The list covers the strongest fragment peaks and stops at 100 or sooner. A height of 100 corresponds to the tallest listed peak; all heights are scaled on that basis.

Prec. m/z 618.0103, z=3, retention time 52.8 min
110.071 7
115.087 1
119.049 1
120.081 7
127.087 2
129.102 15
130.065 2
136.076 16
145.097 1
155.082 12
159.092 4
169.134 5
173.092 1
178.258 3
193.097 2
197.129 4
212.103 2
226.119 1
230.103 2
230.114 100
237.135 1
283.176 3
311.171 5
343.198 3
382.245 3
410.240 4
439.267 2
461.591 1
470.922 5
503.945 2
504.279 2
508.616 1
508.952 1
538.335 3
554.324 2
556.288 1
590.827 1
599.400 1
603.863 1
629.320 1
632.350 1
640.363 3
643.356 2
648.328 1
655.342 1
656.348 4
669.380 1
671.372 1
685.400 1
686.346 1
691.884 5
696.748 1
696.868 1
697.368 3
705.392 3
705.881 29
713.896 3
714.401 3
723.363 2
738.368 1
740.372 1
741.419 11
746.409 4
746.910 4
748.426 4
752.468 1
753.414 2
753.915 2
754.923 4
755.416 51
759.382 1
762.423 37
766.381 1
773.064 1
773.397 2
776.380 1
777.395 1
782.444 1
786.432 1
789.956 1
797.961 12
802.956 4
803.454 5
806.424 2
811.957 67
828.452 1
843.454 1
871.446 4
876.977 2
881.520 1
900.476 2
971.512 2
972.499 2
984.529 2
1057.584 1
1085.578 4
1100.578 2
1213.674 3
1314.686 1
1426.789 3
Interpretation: VPGGVKTIEANGRMVIPGG (99%)
Modifications: none
Elemental formula: C80H138N24O24S
Cleavages seen: 13 of 18
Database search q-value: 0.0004
Organism: Homo sapiens
Precursor neutral mass: 1851.009 Da
Stretches of unproven order: T7-I8, G12-R13, P17-G19
Marked peaks: 127.087 = PG-CO internal | 155.082 = PG internal | 169.134 = a2 | 197.129 = b2 | 212.103 = y3-H2O | 230.114 = y3 | 283.176 = a4 | 311.171 = b4 | 343.198 = y4 | 382.245 = a5 | 410.240 = b5 | 439.267 = PGGVK internal | 538.335 = b6 | 640.363 = b13(2+) | 697.368 = b14-NH3(2+) | 705.881 = b14(2+) | 746.409 = b15-H2O(2+) | 746.910 = b15-H2O(2+) 13C | 752.468 = b8 | 755.416 = b15(2+) | 762.423 = y15-H2O(2+) | 786.432 = y8 | 802.956 = b16-H2O(2+) | 803.454 = b16-H2O(2+) 13C | 811.957 = b16(2+) | 828.452 = y17(2+) | 876.977 = y18(2+) | 900.476 = y9 | 971.512 = y10 | 1314.686 = y13

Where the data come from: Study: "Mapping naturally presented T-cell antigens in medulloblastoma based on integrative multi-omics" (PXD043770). This one is from Homo sapiens. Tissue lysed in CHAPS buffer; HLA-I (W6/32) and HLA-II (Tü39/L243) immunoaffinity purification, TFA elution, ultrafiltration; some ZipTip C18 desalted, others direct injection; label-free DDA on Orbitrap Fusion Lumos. Sample details: material: brain tumor tissue; clinical group: medulloblastoma; extract: HLA class II immunoprecipitation (Tü39 and L243). Prep note: protease digestion skipped. Precursors were fragmented using HCD; instrument: Orbitrap Fusion Lumos.